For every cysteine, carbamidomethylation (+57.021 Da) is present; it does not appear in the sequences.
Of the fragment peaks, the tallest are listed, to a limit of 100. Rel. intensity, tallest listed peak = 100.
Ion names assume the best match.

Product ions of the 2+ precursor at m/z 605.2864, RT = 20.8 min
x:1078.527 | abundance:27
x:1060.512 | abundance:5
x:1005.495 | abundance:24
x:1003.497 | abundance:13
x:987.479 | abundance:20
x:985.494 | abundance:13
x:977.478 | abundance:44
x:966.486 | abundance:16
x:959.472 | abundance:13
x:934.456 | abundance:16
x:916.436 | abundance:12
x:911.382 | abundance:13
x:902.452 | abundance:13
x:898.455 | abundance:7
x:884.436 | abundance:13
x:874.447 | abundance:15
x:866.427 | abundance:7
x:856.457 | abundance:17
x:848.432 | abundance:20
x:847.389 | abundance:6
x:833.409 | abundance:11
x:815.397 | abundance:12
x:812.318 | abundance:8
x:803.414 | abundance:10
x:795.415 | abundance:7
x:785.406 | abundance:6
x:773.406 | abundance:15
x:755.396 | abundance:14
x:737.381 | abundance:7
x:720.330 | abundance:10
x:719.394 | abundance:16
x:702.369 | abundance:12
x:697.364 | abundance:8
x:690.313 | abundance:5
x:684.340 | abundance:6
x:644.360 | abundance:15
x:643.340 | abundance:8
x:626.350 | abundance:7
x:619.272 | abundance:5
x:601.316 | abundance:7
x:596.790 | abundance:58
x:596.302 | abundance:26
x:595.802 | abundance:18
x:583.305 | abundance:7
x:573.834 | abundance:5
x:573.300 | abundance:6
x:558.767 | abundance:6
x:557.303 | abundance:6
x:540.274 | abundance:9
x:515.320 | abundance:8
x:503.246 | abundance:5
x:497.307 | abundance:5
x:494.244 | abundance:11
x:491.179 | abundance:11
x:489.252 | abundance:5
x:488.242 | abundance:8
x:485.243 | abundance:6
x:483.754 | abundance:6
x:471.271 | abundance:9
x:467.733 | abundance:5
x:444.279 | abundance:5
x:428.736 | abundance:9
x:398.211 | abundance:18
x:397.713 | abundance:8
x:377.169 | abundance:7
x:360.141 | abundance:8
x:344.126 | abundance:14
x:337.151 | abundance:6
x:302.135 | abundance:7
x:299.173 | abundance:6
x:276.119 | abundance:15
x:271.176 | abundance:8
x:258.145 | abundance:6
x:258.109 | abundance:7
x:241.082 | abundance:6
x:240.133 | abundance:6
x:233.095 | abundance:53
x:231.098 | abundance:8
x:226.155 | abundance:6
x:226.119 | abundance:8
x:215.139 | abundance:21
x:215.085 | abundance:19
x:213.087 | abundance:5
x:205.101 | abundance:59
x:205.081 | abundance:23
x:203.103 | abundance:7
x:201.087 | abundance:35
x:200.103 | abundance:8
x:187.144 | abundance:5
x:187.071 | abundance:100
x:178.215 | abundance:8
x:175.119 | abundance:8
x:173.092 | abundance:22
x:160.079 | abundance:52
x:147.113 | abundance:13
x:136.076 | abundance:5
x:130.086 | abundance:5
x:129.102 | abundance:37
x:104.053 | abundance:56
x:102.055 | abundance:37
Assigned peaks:
* 187.071 = y2-H2O
* 205.101 = a2
* 104.053 = imm(M)
* 233.095 = b2
* 977.478 = y9
* 102.055 = imm(E)
* 201.087 = int. AE
* 1078.527 = y10
* 1005.495 = b9
* 205.081 = y2
* 173.092 = int. TA
* 215.139 = int. TL
* 987.479 = b9-H2O
* 848.432 = y8
* 215.085 = b2-H2O
* 934.456 = b8
* 719.394 = y7
* 276.119 = y3
* 344.126 = b3-H2O
* 959.472 = y9-H2O
* 815.397 = b7-H2O
* 702.369 = y7-NH3
* 916.436 = b8-H2O
* 833.409 = b7
* 494.244 = b9-H2O^2
* 491.179 = b4
* 720.330 = b6
* 231.098 = int. TE
* 488.242 = int. TEEK
* 360.141 = int. TEE
* 302.135 = int. TAE
* 203.103 = int. TE-CO
* 258.109 = y3-H2O
* 377.169 = y4
* 240.133 = int. EK-H2O
* 573.300 = y6-H2O
* 558.767 = b10-H2O^2
* 258.145 = int. EK
* 489.252 = y9^2
* 444.279 = int. KTLT
* 619.272 = b5
* 213.087 = int. TE-H2O
* 1060.512 = y10-H2O
* 467.733 = b8^2
* 503.246 = b9^2
* 187.144 = int. TL-CO
Peptide call: MTEEKTLTAEG
Chance of being right: 0.99
PTMs: none; Formula: C49H84N12O21S; Mass error: -1.0 ppm; Intensity explained: 57%; Cleavages seen: 9 of 10; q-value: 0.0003; Measured neutral mass: 1208.558 Da; Peptide ends: one end was not made by the enzyme

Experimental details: Conditions of this sample: run type: standard; material: synthetic tryptic peptide pool. Mass spectrometer: Orbitrap Fusion ETD. Fragmentation method: HCD. The peptides are synthetic standards.